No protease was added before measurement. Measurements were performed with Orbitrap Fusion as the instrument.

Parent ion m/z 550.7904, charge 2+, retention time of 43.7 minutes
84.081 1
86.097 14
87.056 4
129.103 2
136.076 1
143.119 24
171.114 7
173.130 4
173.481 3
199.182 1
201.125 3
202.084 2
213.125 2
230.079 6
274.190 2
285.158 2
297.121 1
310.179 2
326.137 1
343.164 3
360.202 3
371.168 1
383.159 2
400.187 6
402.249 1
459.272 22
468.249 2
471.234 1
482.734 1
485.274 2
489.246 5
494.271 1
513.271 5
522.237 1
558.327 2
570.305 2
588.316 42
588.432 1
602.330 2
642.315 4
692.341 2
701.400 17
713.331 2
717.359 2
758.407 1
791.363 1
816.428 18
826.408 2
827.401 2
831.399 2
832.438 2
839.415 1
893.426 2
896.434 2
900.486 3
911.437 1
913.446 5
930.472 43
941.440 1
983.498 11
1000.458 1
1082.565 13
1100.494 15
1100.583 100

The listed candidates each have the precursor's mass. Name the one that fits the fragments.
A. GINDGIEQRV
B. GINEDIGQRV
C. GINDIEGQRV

The peptide is GINDIEGQRV (C).

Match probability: 0.99
Interpreted peaks: 1100.583 -> parent, 930.472 -> y8, 588.316 -> y5, 143.119 -> a2, 459.272 -> y4, 816.428 -> y7, 701.400 -> y6, 86.097 -> imm. L/I, 983.498 -> b9, 171.114 -> b2, 230.079 -> internal-ND, 400.187 -> b4, 513.271 -> b5, 913.446 -> y8-NH3, 642.315 -> b6, 87.056 -> imm. N, 343.164 -> internal-IND, 570.305 -> y5-H2O, 274.190 -> y2, 827.401 -> b8, 285.158 -> b3, 485.274 -> a5, 202.084 -> internal-ND-CO, 383.159 -> b4-NH3, 402.249 -> y3, 471.234 -> internal-EGQR